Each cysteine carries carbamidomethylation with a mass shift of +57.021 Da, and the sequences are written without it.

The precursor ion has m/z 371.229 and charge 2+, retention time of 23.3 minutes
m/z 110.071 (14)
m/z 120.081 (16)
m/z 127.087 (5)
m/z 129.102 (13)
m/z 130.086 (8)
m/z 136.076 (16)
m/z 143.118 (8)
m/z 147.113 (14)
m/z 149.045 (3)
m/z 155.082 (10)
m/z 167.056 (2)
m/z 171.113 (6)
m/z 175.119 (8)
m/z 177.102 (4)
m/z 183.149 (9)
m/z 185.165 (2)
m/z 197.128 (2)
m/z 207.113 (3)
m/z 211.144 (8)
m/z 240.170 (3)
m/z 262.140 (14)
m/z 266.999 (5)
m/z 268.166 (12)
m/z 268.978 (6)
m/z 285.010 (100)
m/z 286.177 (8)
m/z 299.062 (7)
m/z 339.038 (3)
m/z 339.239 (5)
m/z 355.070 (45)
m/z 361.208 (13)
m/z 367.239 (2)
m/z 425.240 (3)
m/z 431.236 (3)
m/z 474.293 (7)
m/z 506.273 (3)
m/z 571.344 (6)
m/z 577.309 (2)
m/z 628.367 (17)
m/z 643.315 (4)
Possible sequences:
1) IGPLVDK (99%)
Molecular formula: C34H60N8O10
Calculated monoisotopic mass: 740.4432 Da
Matched intensity: 31%
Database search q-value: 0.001
Protein's organism: Homo sapiens
Neutral mass: 740.443 Da
Residues the ladder does not order: none
What each peak is: y1-H2O 129.10, y1-NH3 130.09, a2 143.12, y1 147.11, b2 171.11, a3 240.17, y2 262.14, b3 268.17, y5^2 286.18, y3 361.21, int. PLVD 425.24, y4 474.29, y5 571.34, y6 628.37

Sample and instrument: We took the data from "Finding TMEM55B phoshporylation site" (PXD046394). The analysed material came from Homo sapiens. Recorded for this sample: strain: U2OS; material: cells; genotype: TMEM55B wild type-GFP expression (adenovirus); treatment: sodium arsenite; dose: 300 µM; time: 2 h; extract: GFP pull-down, gel band, chymotrypsin digest. Instrument: Orbitrap Fusion Lumos (fragmentation by HCD).